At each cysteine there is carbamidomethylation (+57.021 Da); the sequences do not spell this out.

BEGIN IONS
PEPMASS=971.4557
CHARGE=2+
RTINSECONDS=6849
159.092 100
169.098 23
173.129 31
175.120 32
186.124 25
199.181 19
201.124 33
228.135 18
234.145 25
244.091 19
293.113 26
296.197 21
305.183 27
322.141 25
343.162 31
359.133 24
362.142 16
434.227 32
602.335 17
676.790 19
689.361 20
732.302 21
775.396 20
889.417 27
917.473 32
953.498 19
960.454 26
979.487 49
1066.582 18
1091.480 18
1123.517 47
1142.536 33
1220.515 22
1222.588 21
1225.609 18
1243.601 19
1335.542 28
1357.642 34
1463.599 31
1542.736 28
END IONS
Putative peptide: LTWGDFVYAGMYDYLK - 0.90
Mods: none
Formula: C94H128N18O25S
Calculated mass: 1940.9019 Da
Intensity explained: 22%
Bond coverage: 4 of 15
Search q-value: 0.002
Source protein: glutathione transferase (GST sigma, Q5CCJ4)
Location: 149-164
Species: Bombyx mori
Order not shown by the fragments: L1-F6, G10-K16
Explained peaks:
imm W	159.092
int WGD	359.133
y7	889.417
y8	960.454
y9	1123.517
y10	1222.588

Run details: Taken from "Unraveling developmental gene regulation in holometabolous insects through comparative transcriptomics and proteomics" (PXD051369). The sample material stems from Bombyx mori. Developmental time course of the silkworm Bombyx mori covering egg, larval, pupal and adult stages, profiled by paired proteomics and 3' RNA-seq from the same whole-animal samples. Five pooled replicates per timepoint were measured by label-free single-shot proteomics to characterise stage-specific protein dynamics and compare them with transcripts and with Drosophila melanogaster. Recorded for this sample: material: whole animal; time: egg, freshly laid (white); stage: egg. The protein sample was treated with trypsin for digestion. Note that the data were acquired on Orbitrap Exploris 480 with HCD fragmentation.